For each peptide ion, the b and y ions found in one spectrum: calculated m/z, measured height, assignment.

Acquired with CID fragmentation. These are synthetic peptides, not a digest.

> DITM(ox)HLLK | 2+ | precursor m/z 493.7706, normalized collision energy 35
147.1128/44 y1
229.1183/140 b2
255.6736/3 y4^2
260.1969/130 y2
329.1913/4 y5^2
330.1660/50 b3
364.1758/8 b6^2
373.2809/84 y3
379.7151/562 y6^2
420.7178/20 b7^2
436.2571/308 y7^2
477.2014/26 b4
510.3398/162 y4
614.2603/60 b5
657.3752/171 y5
727.3444/219 b6
758.4229/999 y6
840.4284/331 b7

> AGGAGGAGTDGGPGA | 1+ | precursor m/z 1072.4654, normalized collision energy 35
371.1674/39 b6
442.2045/57 b7
473.1991/72 y6
574.2467/69 y7
600.2736/133 b9
631.2682/330 y8
702.3053/335 y9
715.3005/590 b10
759.3268/280 y10
772.3220/187 b11
816.3483/999 y11
829.3435/609 b12
887.3854/128 y12
926.3962/77 b13
944.4068/398 y13
983.4177/356 b14
1001.4283/186 y14

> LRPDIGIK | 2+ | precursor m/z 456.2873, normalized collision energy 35
147.1128/73 y1
241.6397/1 b4^2
260.1969/28 y2
270.1924/62 b2
298.1818/2 b5^2
317.2183/38 y3
326.6925/19 b6^2
367.2452/1 b3
383.2345/23 b7^2
399.7452/9 y7^2
430.3024/926 y4
482.2722/999 b4
545.3293/1 y5
595.3562/37 b5
642.3821/141 y6
652.3777/188 b6
765.4617/366 b7
798.4832/2 y7

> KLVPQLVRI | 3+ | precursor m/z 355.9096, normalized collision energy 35
121.5968/1 b2^2
132.1019/10 y1
171.1310/1 b3^2
194.1394/50 y3^2
219.6574/34 b4^2
242.1863/52 b2
250.6814/124 y4^2
283.6867/807 b5^2
288.2030/68 y2
314.7107/12 y5^2
340.2287/543 b6^2
341.2547/431 b3
363.2371/189 y6^2
387.2714/999 y3
389.7629/45 b7^2
412.7713/27 y7^2
438.3075/51 b4
467.8135/44 b8^2
469.3133/14 y8^2
500.3555/917 y4
566.3661/405 b5
628.4141/13 y5
679.4501/36 b6
725.4669/3 y6

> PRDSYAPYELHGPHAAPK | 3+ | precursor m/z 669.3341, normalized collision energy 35
193.6235/1 y4^2
244.1656/97 y2
254.1611/14 b2
262.1530/15 y5^2
310.1454/8 b5^2
315.2027/31 y3
339.1901/6 y7^2
369.1881/18 b3
386.2398/34 y4
394.1903/42 b7^2
407.7196/135 y8^2
456.2201/8 b4
464.2616/103 y9^2
475.7220/18 b8^2
523.2987/17 y5
540.2433/119 b9^2
596.7853/86 b10^2
610.3146/13 y11^2
619.2834/40 b5
620.3515/150 y6
658.8409/83 y12^2
665.3148/9 b11^2
677.3729/201 y7
690.3206/153 b6
693.8255/77 b12^2
694.3595/99 y13^2
742.3519/17 b13^2
814.4318/206 y8
819.4072/49 y15^2
846.3999/270 b15^2
876.9207/76 y16^2
881.9185/999 b16^2
927.5159/29 y9
950.4366/33 b8
1056.5585/15 y10
1079.4792/122 b9
1192.5634/131 b10
1219.6218/4 y11
1316.6746/3 y12
1329.6222/13 b11
1386.6437/2 b12
1387.7117/6 y13

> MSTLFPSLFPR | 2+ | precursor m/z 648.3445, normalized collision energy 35
219.0798/6 b2
272.1717/33 y2
310.1818/2 y5^2
320.1275/19 b3
358.7081/8 y6^2
419.2401/78 y3
432.2423/37 y7^2
433.2115/66 b4
532.3242/22 y4
539.3082/40 y9^2
580.2800/329 b5
582.8242/60 y10^2
619.3562/56 y5
677.3327/19 b6
716.4090/999 y6
764.3647/15 b7
863.4774/491 y7
877.4488/54 b8
976.5615/55 y8
1024.5172/43 b9
1077.6091/36 y9
1121.5699/5 b10
1164.6411/13 y10

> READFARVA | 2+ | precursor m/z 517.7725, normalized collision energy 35
189.1234/18 y2
208.6344/2 y4^2
282.1686/3 y5^2
286.1510/32 b2
310.1454/4 b5^2
345.2245/31 y3
345.6639/31 b6^2
357.1881/24 b3
375.2007/93 y7^2
416.2616/18 y4
423.7145/669 b7^2
439.7220/5 y8^2
472.2150/999 b4
473.2487/300 b8^2
563.3300/965 y5
619.2834/92 b5
678.3569/36 y6
690.3206/82 b6
749.3940/79 y7
846.4217/2 b7
878.4366/97 y8
945.4901/1 b8

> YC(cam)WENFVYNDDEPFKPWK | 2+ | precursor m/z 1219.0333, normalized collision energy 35
430.2449/735 y3
510.1806/70 b3
558.3398/132 y4
581.2824/11 y9^2
638.3038/26 y10^2
639.2231/99 b4
705.4083/47 y5
753.2661/69 b5
769.3698/31 y12^2
802.4610/888 y6
842.9039/25 y13^2
900.3345/400 b6
931.5036/562 y7
964.4467/114 y15^2
999.4029/231 b7
1004.4146/17 b15^2
1046.5305/457 y8
1161.5575/262 y9
1162.4662/419 b8
1275.6005/468 y10
1276.5092/747 b9
1391.5361/115 b10
1438.6637/999 y11
1506.5631/142 b11
1537.7322/427 y12
1635.6056/119 b12
1684.8005/148 y13
1732.6584/1 b13
1798.8435/137 y14
1879.7268/22 b14
1927.8861/28 y15